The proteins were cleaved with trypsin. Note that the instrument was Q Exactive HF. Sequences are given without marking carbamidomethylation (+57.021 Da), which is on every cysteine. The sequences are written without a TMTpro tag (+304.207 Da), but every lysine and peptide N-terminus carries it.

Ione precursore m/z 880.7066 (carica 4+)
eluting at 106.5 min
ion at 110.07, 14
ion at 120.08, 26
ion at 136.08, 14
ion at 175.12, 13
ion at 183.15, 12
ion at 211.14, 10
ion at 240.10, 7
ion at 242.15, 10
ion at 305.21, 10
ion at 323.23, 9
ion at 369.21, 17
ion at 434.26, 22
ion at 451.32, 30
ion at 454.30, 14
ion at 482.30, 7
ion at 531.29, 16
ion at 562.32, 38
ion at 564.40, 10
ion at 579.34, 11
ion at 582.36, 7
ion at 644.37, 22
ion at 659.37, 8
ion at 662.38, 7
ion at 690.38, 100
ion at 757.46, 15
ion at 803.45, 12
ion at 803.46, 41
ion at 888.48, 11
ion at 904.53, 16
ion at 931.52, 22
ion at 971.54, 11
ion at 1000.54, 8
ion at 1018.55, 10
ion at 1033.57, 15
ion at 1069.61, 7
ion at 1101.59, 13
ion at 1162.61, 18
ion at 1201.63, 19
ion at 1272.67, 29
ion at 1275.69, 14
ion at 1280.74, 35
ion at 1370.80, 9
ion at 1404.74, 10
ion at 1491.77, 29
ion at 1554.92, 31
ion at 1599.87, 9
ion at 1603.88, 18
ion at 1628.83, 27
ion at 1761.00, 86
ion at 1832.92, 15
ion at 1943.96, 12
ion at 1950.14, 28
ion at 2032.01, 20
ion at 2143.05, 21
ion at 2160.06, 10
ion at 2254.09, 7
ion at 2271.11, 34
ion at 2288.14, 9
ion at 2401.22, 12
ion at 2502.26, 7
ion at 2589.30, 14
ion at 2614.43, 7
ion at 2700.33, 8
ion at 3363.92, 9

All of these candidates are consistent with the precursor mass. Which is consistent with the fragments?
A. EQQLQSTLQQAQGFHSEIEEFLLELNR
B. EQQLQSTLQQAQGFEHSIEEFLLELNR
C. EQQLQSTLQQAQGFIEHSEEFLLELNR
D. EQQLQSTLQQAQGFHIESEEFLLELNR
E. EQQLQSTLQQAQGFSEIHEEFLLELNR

EQQLQSTLQQAQGFHSEIEEFLLELNR, labeled A. b and y ions matched to peaks: 24 for A, 22 for B, 21 for C, 22 for D and 21 for E.

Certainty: secure
Identified fragments: imm. H 110.07 | imm. F 120.08 | y(1) 175.12 | internal QL 242.15 | whole tag 305.21 | b(1) 434.26 | y(4) 531.29 | b(2) 562.32 | y(5) 644.37 | a(3) 662.38 | b(3) 690.38 | y(6) 757.46 | b(4) 803.46 | y(7) 904.53 | b(5) 931.52 | b(6)-H2O 1000.54 | b(6) 1018.55 | y(8) 1033.57 | b(7)-H2O 1101.59 | y(9) 1162.61 | y(10) 1275.69 | y(11) 1404.74 | y(12) 1491.77 | y(13) 1628.83 | y(15) 1832.92 | y(16)-NH3 1943.96 | y(17) 2032.01 | y(18)-NH3 2143.05 | y(18) 2160.06 | y(19)-NH3 2271.11 | y(19) 2288.14 | y(20) 2401.22 | y(21) 2502.26 | y(22) 2589.30 | y(23)-NH3 2700.33